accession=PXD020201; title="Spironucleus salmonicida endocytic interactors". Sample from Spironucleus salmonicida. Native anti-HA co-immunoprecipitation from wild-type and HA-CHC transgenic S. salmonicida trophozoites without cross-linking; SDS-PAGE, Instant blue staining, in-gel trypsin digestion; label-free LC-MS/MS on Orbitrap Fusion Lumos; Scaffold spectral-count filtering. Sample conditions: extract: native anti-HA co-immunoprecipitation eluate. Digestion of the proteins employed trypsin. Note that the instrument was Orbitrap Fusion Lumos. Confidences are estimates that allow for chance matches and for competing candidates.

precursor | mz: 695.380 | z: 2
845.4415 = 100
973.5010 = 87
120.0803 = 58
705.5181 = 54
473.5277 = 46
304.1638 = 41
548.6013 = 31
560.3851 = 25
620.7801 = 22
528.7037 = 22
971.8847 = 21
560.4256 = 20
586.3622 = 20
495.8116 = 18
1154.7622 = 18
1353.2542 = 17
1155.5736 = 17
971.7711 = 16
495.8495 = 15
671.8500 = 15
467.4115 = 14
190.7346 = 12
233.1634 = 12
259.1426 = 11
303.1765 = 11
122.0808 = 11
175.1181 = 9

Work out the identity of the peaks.
845.4415 (y8); 973.5010 (y9); 120.0803 (immonium F); 304.1638 (b3); 586.3622 (y5); 303.1765 (y2); 175.1181 (y1)

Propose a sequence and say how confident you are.
GVFLQGSDGIIQR, 99%

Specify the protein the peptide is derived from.
Uncharacterized protein (SS50377_10711, V6M6I5), residues 1324 to 1336.

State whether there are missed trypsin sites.
No missed cleavages.

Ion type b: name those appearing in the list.
b3.

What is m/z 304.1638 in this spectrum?
What appears at m/z 304.1638 is b3, namely the first 3 residues (GVF), charge 1+.